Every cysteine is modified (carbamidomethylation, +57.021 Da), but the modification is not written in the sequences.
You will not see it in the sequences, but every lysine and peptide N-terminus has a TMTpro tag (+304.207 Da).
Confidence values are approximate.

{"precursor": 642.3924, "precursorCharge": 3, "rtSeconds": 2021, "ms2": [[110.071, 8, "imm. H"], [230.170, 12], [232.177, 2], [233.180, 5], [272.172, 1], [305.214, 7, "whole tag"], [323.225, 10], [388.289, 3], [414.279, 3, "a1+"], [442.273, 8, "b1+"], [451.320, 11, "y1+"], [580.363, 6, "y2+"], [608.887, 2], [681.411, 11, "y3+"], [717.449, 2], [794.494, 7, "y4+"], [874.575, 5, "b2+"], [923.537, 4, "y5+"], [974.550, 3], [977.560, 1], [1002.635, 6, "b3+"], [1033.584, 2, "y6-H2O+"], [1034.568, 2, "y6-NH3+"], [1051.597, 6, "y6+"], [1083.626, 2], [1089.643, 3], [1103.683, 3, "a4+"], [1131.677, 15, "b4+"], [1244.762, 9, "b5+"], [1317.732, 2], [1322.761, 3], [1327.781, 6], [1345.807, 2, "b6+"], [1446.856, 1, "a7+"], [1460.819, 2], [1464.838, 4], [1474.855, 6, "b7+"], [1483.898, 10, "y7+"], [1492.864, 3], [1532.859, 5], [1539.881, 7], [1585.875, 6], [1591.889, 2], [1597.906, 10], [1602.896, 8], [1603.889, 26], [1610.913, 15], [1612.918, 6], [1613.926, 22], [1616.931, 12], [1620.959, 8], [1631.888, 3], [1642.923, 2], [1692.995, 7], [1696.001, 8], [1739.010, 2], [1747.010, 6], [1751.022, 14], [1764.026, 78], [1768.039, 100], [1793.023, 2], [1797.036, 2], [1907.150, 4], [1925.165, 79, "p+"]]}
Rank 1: HKQELTEK [99%]
Chemical formula: C67[13C]21H148N16[15N]6O24; Calculated mass: 1924.1563 Da; Explained intensity: 33%; Cleavages seen: 7 of 7; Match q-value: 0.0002; Order not shown by the fragments: none

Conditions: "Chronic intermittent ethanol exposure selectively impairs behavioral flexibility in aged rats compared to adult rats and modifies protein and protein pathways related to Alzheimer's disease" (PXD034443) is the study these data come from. Sample: Rattus norvegicus. Sample conditions: material: hippocampus; time: young adult (8 weeks old at start); tmt mix: ethanol gavage and water gavage rats; fraction: 6. Enzyme: trypsin. MS/MS acquired on Q Exactive HF.